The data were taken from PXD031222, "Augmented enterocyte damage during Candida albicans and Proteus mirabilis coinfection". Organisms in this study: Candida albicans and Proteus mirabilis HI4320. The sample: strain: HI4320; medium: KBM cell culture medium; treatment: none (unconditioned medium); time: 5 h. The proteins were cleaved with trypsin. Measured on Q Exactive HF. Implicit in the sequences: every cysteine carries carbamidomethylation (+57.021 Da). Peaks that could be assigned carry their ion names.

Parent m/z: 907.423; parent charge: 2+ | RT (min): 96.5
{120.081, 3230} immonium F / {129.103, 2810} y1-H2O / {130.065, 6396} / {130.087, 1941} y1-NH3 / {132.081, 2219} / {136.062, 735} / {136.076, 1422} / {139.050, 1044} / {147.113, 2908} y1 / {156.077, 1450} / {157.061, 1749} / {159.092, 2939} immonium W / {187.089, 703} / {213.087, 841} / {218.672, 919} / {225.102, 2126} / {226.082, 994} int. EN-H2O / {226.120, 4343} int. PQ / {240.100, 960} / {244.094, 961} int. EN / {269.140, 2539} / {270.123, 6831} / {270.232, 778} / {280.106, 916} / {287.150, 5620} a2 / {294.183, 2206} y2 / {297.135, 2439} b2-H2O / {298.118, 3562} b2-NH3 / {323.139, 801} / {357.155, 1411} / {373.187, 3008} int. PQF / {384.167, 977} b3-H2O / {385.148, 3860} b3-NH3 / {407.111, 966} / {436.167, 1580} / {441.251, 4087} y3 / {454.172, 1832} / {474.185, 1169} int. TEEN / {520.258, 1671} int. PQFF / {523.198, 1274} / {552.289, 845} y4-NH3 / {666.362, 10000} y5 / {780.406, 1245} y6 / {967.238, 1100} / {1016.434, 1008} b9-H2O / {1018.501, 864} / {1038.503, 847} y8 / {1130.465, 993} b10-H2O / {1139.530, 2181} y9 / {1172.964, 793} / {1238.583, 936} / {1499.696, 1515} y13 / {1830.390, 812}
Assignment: QWSSSVTEENPQFFK [0.99]
Modified residues: none; Molecular formula: C82H116N20O27; Bond coverage: 8 of 14